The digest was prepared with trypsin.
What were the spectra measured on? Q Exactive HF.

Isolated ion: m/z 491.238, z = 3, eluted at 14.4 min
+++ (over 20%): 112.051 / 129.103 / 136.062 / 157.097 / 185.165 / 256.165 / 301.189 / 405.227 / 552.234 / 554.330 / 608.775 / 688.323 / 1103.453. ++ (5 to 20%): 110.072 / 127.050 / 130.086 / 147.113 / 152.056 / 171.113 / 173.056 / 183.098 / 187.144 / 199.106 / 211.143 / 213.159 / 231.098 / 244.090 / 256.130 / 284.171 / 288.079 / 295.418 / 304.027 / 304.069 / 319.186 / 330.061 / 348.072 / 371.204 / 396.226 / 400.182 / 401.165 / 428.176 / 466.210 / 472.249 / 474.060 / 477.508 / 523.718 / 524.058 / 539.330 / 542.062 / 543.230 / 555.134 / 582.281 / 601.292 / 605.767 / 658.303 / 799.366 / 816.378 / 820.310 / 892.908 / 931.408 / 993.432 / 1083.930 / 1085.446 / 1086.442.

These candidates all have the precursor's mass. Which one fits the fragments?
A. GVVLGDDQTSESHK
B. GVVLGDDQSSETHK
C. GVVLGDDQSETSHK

Answer: C
Matches among the b and y ions: 14 for A, 14 for B and 16 for C.

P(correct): 99%
Marked peaks:
* 147.11 = y1
* 284.17 = y2
* 371.20 = y3
* 472.25 = y4
* 601.29 = y5
* 688.32 = y6
* 816.38 = y7
* 931.41 = y8
* 466.21 = y8(2+)
* 523.72 = y9(2+)
* 1103.45 = y10
* 552.23 = y10(2+)
* 608.78 = y11(2+)
* 658.30 = y12(2+)
* 157.10 = b2
* 256.17 = b3
* 130.09 = y1-NH3
* 799.37 = y7-NH3
* 400.18 = y7-NH3(2+)
* 1085.45 = y10-H2O
* 1086.44 = y10-NH3
* 543.23 = y10-H2O(2+)
* 129.10 = a2
* 171.11 = internal LG
* 173.06 = internal GD
* 185.17 = internal VL-CO
* 213.16 = internal VL
* 231.10 = internal ET
* 244.09 = internal DQ
* 401.17 = internal LGDD
* 110.07 = H immonium